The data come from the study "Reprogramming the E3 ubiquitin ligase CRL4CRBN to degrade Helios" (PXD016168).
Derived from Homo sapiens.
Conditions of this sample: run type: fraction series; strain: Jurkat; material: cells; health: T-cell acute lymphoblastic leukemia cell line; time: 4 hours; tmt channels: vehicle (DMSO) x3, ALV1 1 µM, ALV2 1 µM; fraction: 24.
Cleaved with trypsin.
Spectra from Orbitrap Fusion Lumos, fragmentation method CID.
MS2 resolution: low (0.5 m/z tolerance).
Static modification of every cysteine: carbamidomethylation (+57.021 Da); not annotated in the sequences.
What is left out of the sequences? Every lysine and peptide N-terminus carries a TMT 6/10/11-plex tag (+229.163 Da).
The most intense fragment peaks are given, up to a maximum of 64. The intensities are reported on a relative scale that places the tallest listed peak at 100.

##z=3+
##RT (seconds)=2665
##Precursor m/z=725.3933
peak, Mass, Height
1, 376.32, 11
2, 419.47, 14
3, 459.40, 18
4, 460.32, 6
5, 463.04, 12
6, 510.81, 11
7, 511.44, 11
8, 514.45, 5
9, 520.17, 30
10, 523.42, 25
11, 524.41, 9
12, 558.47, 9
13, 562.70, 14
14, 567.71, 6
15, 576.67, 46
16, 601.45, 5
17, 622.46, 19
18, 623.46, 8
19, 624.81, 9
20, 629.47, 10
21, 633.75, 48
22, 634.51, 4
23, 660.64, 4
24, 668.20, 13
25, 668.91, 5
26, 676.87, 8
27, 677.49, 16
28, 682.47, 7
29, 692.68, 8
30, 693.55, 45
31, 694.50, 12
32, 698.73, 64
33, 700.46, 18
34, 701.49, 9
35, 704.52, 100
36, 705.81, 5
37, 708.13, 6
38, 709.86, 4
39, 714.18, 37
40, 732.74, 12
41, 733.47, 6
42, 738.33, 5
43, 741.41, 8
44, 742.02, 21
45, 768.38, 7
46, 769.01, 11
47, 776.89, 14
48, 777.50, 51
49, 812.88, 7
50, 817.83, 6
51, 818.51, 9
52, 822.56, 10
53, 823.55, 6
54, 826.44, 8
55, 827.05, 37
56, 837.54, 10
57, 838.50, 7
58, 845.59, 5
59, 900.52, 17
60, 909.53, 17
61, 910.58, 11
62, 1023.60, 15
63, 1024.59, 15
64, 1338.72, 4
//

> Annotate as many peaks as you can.
y1 +K	376.32
y2 +M[+15.9949]	523.42
y3 +V	622.46
y4 +A	693.55
y5 +E	822.56
y6 +S	909.53
y7 +N	1023.60
b3 +NAV	514.45
b4 +S	601.45
b5 +V	700.46
b6 +H	837.54
b6++	419.47
b7++ +S	463.04
b8++ +N	520.17
b9++ +L	576.67
b10++ +N	633.75
b11++ +S	676.87
b12++ +E	741.41
b13++ +A	776.89
b14++ +V	826.44
b5-H2O	682.47
b8-H2O++	510.81
y2 isotope	524.41
y3 isotope	623.46
y4 isotope	694.50
b5 isotope	701.49
y5 isotope	823.55
y6 isotope	910.58

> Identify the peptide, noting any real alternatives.
NAVSVHSNLNSEAVM[+15.9949]K
Certainty: 99%

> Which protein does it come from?
Deoxynucleotidyltransferase terminal-interacting protein 2 (DNTTIP2, Q5QJE6), residues 346 to 361.

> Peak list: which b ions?
b3, b4, b5, b6, b7, b8, b9, b10, b11, b12, b13 and b14.

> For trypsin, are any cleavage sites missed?
None.

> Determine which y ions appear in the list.
y1, y2, y3, y4, y5, y6 and y7.